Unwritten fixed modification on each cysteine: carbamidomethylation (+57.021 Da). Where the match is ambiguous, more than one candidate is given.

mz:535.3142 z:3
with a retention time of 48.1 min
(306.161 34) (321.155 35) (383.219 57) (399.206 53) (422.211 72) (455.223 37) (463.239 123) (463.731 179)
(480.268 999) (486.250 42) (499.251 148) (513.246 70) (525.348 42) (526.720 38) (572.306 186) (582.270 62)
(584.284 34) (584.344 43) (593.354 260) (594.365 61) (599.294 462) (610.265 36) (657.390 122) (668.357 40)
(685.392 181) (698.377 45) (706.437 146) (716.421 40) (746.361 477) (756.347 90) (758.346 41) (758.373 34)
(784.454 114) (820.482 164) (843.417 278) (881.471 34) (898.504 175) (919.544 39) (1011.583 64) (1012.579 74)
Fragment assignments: 383.219 y(3), 480.268 y(4), 593.354 y(5), 706.437 y(6), 820.482 y(7), 919.544 y(8), 572.306 b(5), 685.392 b(6), 784.454 b(7), 898.504 b(8), 1011.583 b(9), 463.239 y(4)-NH3, 668.357 b(6)-NH3, 881.471 b(8)-NH3, 1012.579 b(9) M+1
Proposed sequence: SLKNEIVNIIPHAR
Confidence: 99%
Next best: none close
Modifications: none
Elemental formula: C71H122N22O20
Calculated monoisotopic mass: 1602.9206 Da
Mass error: +0.1 ppm
Backbone bonds with an ion: 7 of 13
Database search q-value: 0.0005
Order taken from the database: S1-E5, H12-R14

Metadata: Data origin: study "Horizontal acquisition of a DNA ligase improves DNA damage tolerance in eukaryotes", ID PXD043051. The biological source of the sample is Adineta vaga. Recorded for this sample: material: whole animal soluble protein extract. Enzymatic digestion was performed using trypsin. Measured on timsTOF Pro.